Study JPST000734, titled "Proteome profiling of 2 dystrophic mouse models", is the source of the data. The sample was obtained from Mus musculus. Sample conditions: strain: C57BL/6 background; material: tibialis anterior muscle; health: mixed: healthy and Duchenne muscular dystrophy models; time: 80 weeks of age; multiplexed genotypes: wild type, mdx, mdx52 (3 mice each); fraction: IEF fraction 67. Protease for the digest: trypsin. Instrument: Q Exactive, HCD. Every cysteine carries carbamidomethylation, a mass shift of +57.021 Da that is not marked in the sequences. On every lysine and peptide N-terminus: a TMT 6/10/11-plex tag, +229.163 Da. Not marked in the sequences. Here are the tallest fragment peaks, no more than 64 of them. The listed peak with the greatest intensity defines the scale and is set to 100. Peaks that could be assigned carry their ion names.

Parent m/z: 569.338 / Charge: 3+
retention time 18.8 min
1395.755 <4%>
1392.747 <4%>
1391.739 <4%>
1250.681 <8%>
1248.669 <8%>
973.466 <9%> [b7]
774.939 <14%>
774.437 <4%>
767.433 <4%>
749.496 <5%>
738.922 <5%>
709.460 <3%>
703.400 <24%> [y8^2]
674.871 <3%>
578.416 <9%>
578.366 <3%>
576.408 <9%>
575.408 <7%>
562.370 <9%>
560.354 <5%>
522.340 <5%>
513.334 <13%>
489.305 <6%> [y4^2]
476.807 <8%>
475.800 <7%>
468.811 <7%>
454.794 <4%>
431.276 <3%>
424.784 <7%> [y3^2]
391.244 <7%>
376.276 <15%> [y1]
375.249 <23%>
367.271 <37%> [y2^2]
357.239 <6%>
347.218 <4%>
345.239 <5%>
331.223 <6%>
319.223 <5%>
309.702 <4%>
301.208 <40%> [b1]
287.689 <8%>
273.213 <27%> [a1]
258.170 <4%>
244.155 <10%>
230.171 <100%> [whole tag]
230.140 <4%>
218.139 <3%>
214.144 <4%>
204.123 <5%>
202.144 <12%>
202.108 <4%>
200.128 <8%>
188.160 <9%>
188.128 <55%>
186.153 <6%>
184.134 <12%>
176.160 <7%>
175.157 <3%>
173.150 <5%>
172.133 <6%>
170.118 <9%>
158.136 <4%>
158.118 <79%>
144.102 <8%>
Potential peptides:
1) APTTEEDKK, near certain
PTMs: only the fixed ones
Chemical formula: C66[13C]12H131N14[15N]3O24
Matched intensity: 36%
Bonds covered: 5 of 8
Protein's organism: Mus musculus
Measured neutral mass: 1704.992 Da